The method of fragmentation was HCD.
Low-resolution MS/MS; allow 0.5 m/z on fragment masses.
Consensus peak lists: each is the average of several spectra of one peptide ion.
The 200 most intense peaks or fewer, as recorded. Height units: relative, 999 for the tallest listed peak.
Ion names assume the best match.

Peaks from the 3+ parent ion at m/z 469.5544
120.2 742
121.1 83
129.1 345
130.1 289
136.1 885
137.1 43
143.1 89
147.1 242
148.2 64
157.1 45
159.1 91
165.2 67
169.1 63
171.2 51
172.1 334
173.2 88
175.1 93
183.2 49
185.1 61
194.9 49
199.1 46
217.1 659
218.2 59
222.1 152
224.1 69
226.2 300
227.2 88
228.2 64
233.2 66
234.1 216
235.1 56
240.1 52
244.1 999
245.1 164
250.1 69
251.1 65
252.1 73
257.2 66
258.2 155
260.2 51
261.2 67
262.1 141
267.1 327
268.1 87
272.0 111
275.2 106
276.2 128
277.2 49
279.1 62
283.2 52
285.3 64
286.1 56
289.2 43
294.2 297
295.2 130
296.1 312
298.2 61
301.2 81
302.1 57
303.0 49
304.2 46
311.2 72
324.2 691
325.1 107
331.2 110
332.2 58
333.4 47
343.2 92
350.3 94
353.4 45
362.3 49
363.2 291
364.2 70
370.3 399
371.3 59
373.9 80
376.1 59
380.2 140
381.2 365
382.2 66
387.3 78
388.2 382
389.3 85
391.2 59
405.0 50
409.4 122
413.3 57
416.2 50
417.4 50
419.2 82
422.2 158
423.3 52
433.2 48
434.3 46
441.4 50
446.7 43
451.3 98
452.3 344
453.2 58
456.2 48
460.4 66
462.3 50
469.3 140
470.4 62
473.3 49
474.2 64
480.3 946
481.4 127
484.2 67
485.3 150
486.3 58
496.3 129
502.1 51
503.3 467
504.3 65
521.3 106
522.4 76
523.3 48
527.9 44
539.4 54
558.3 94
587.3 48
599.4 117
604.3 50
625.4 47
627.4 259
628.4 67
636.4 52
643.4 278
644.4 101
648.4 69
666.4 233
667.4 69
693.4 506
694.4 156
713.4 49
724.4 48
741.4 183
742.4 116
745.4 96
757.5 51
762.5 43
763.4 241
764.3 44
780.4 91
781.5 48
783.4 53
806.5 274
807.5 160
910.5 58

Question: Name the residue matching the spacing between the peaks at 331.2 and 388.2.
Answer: Measured gap 57.0 versus residue mass 57.0: a match to glycine (G).

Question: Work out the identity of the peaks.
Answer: 147.1 y1 +K | 244.1 y2 +P | 331.2 y3 +S | 388.2 y4 +G | 503.3 y5 +D | 666.4 y6 +Y | 780.4 y7 +N | 324.2 b2 +HW | 381.2 b3 +G | 480.3 b4 +V | 627.4 b5 +F | 741.4 b6 +N | 129.1 y1-H2O | 226.2 y2-H2O | 485.3 y5-H2O | 763.4 y7-NH3 | 363.2 b3-H2O | 462.3 b4-H2O | 296.1 a2 | 120.2 F immonium | 136.1 Y immonium | 159.1 W immonium | 364.2 b3-H2O isotope | 382.2 b3 isotope | 389.3 y4 isotope | 481.4 b4 isotope | 504.3 y5 isotope | 628.4 b5 isotope | 667.4 y6 isotope | 764.3 y7-NH3 isotope | 781.5 y7 isotope

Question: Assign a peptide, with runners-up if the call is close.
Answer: HWGVFNYDGSPK
Est. probability: 0.99

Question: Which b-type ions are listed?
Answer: b2, b3, b4, b5 and b6.